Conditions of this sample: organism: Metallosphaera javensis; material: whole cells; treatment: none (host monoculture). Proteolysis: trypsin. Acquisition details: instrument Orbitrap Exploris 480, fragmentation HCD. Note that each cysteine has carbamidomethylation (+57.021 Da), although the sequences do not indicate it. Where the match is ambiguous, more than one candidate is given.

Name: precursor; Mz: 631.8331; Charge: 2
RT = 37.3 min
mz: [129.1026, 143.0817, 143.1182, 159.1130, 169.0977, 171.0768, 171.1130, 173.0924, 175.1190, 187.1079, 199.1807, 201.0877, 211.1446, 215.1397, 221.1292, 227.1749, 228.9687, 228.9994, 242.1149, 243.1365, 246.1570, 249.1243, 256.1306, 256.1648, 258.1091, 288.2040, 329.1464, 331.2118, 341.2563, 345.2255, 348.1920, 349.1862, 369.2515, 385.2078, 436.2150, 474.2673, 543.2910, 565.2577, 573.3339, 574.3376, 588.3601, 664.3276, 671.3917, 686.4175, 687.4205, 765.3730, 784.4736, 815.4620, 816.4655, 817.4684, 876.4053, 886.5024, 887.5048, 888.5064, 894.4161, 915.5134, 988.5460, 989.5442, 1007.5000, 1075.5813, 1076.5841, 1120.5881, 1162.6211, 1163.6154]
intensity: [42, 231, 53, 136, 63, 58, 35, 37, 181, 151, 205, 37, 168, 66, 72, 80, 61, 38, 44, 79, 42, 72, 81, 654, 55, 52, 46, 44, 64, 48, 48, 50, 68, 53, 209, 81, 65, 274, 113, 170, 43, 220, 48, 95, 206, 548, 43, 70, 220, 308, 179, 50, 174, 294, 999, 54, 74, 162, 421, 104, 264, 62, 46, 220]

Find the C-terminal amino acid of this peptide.
That is arginine (R).

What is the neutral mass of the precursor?
Taking the proton mass 1.00728 off the m/z and then multiplying by 2 gives 1261.652 Da.

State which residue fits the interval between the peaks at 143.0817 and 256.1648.
A difference of 113.0831 is observed; it matches leucine or isoleucine (L/I), residue mass 113.0841.

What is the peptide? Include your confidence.
AALIETVESSSR [99%]

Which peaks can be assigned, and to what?
143.0817	b(2)
175.1190	y(1)
199.1807	internal LI-28
227.1749	internal LI
256.1648	b(3)
341.2563	a(4)
349.1862	y(3)
369.2515	b(4)
436.2150	y(4)
565.2577	y(5)
664.3276	y(6)
765.3730	y(7)
876.4053	y(8)-18
894.4161	y(8)
1007.5000	y(9)
1120.5881	y(10)
Probable second peptide in the scan: VSSTAEIVEVAR/2 at m/z 630.84, with b(2) 187.1079, y(2) 246.1570, y(3) 345.2255, y(4) 474.2673, y(5) 573.3339, y(6) 686.4175, y(7) 815.4620, y(8) 886.5024